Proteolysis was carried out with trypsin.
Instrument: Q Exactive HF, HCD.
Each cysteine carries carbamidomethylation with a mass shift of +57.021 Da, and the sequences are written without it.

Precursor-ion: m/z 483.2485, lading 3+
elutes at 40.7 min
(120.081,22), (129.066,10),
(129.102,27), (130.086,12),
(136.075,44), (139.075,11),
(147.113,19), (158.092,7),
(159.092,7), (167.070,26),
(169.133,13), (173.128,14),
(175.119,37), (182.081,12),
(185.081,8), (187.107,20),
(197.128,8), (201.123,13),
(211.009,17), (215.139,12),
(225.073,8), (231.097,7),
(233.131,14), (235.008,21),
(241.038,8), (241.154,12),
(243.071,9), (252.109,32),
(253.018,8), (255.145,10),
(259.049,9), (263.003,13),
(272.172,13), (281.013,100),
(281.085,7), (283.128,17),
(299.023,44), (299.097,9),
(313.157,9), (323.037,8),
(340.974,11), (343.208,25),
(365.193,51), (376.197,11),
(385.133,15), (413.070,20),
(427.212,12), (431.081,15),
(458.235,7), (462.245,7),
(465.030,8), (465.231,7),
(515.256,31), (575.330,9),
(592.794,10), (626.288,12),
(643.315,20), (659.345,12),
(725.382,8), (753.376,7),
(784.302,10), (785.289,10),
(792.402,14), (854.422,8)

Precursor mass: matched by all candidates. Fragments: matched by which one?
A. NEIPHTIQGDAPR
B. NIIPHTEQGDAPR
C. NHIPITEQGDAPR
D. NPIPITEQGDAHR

C (NHIPITEQGDAPR). Matched b and y fragment ions: 6 for A, 7 for B, 10 for C and 1 for D.

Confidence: 0.99
Explained peaks:
m/z 158.092: y1-17
m/z 175.119: y1
m/z 252.109: b2
m/z 255.145: y2-17
m/z 272.172: y2
m/z 313.157: y6-18^2
m/z 343.208: y3
m/z 365.193: b3
m/z 458.235: y4
m/z 462.245: b4
m/z 515.256: y5
m/z 575.330: b5
m/z 626.288: y6-17
m/z 643.315: y6
m/z 659.345: b6-17